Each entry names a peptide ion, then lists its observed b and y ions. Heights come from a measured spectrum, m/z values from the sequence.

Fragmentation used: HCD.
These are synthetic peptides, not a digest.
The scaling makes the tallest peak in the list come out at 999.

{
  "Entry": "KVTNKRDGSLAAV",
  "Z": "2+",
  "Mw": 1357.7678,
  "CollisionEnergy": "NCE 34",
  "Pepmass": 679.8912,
  "mz": [118.086, 189.123, 228.171, 260.160, 329.218, 450.257, 493.773, 550.315, 566.309, 585.833, 615.844, 621.352, 788.426, 842.484, 916.521, 986.538, 1030.564, 1099.622, 1131.612, 1170.659, 1230.680, 1241.696],
  "I": [72, 237, 72, 41, 51, 41, 113, 330, 134, 885, 82, 999, 62, 72, 72, 82, 93, 72, 474, 103, 144, 51],
  "ann": ["y1", "y2", "b2", "y3", "b3", "b8²⁺", "b9²⁺", "b10²⁺", "y11²⁺", "b11²⁺", "y12²⁺", "b12²⁺", "y8", "b7", "y9", "b9", "y10", "b10", "y11", "b11", "y12", "b12"]
}

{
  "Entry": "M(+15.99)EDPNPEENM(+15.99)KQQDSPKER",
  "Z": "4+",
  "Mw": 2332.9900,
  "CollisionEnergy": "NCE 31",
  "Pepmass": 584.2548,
  "mz": [175.119, 265.158, 277.085, 308.674, 392.112, 459.558, 489.165, 502.572, 529.309, 558.294, 577.937, 603.208, 615.951, 648.302, 686.645, 688.833, 731.368, 753.354, 817.876, 859.427, 866.402, 923.423, 987.485],
  "I": [140, 50, 390, 310, 519, 50, 40, 80, 220, 70, 989, 380, 120, 629, 120, 210, 140, 340, 110, 140, 999, 80, 90],
  "ann": ["y1", "y4²⁺", "b2", "y5²⁺", "b3", "y11³⁺", "b4", "y12³⁺", "y4", "y9²⁺", "y14³⁺", "b5", "y15³⁺", "y16³⁺", "y17³⁺", "y11²⁺", "y6", "y12²⁺", "y13²⁺", "y7", "y14²⁺", "y15²⁺", "y8"]
}

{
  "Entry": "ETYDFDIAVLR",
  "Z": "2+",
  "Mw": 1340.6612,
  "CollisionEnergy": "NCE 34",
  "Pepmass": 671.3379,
  "mz": [175.119, 231.098, 288.203, 387.271, 458.309, 509.188, 571.393, 686.420, 833.488, 948.515, 1111.578, 1212.626],
  "I": [280, 170, 240, 210, 639, 20, 849, 929, 949, 999, 669, 30],
  "ann": ["y1", "b2", "y2", "y3", "y4", "b4", "y5", "y6", "y7", "y8", "y9", "y10"]
}

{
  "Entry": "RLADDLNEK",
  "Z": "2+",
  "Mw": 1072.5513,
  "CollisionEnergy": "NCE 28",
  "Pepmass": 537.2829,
  "mz": [147.113, 276.155, 341.230, 342.687, 390.198, 399.709, 456.257, 503.282, 571.283, 618.309, 684.367, 798.410, 804.373, 917.457, 927.453],
  "I": [440, 250, 40, 30, 170, 20, 350, 450, 999, 220, 569, 699, 40, 70, 699],
  "ann": ["y1", "y2", "b3", "b6²⁺", "y3", "b7²⁺", "b4", "y4", "b5", "y5", "b6", "b7", "y7", "y8", "b8"]
}

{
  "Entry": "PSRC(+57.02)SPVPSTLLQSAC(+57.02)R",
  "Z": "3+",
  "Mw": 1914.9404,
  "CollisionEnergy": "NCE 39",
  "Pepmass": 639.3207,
  "mz": [175.119, 185.092, 294.632, 335.150, 343.158, 392.692, 406.187, 441.219, 484.735, 493.219, 501.224, 588.256, 621.277, 685.309, 734.361, 784.377, 791.406, 847.445, 948.493, 968.462, 1035.525, 1069.510, 1132.578, 1182.594],
  "I": [999, 233, 222, 122, 389, 122, 111, 211, 55, 488, 67, 333, 688, 67, 788, 744, 100, 255, 200, 78, 233, 89, 477, 55],
  "ann": ["y1", "b2", "b5²⁺", "y2", "b6²⁺", "b7²⁺", "y3", "b8²⁺", "b9²⁺", "y4", "b4", "b5", "y5", "b6", "y6", "b7", "b15²⁺", "y7", "y8", "b9", "y9", "b10", "y10", "b11"]
}

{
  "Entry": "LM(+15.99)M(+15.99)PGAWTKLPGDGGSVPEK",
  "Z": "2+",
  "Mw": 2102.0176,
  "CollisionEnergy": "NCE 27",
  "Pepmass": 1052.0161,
  "mz": [147.113, 261.127, 373.208, 408.162, 472.277, 633.273, 673.352, 819.353, 848.439, 921.956, 942.453, 995.474, 1048.495, 1055.537, 1161.579, 1183.632, 1284.679, 1430.681, 1470.759, 1695.870, 1730.824],
  "I": [20, 170, 999, 120, 50, 50, 230, 70, 480, 230, 729, 70, 70, 170, 240, 130, 180, 100, 120, 270, 230],
  "ann": ["y1", "b2", "y3", "b3", "y4", "b6", "y7", "b7", "y17²⁺", "y18²⁺", "y10", "y19²⁺", "b9", "y11", "b10", "y12", "y13", "b13", "y14", "y17", "b17"]
}

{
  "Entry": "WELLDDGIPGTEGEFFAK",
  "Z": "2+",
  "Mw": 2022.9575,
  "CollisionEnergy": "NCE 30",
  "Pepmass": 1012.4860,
  "mz": [147.113, 218.150, 316.129, 365.218, 429.213, 512.287, 657.324, 698.351, 827.393, 829.373, 928.441, 942.457, 985.463, 1082.515, 1195.599, 1252.621, 1367.648, 1482.675, 1595.759],
  "I": [10, 20, 360, 40, 180, 80, 10, 80, 30, 70, 30, 40, 50, 999, 40, 70, 50, 80, 30],
  "ann": ["y1", "y2", "b2", "y3", "b3", "y4", "b5", "y6", "y7", "b7", "y8", "b8", "y9", "y10", "y11", "y12", "y13", "y14", "y15"]
}